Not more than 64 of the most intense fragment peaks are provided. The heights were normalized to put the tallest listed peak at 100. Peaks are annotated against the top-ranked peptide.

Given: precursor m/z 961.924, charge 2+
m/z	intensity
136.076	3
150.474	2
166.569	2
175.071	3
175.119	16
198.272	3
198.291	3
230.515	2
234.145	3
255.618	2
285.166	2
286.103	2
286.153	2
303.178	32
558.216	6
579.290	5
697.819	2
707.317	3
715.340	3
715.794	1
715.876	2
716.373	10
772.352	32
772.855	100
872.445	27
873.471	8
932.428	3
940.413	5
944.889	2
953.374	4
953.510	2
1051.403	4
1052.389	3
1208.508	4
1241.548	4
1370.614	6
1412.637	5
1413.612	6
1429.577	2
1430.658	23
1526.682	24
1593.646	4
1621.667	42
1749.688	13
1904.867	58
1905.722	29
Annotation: 175.119 = y1 +R, 303.178 = y2 +Q, 579.290 = y4 +FE, 872.445 = y6 +RH, 715.340 = y13++, 772.352 = y14++ +N, 1051.403 = b11, 285.166 = y2-H2O, 286.153 = y2-NH3, 1412.637 = y13-NH3, 1526.682 = y14-NH3, 136.076 = imm Y
Candidates, best first:
1. YTDNPGSSGGDRHFEQR	strong, 90%
Modifications: none
Chemical formula: C79H115N27O30
Calculated mass: 1921.8303 Da
Share of listed intensity explained: 30%
Backbone bonds with an ion: 6 of 16
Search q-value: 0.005
Source protein: t-SNARE coiled-coil homology domain-containing protein (SMACR_06984, A0A8S8ZI05)
Protein's organism: Sordaria macrospora
Order taken from the database: Y1-D3, P5-D11, R12-H13, F14-E15

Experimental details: organism=Sordaria macrospora. Conditions of this sample: strain: R19027 (wild type); genotype: wild type; genome: PRJNA391581; material: mycelium; time: 7 days; medium: BMM liquid medium; method: trypsin digestion, pH 8. The sample was digested using trypsin.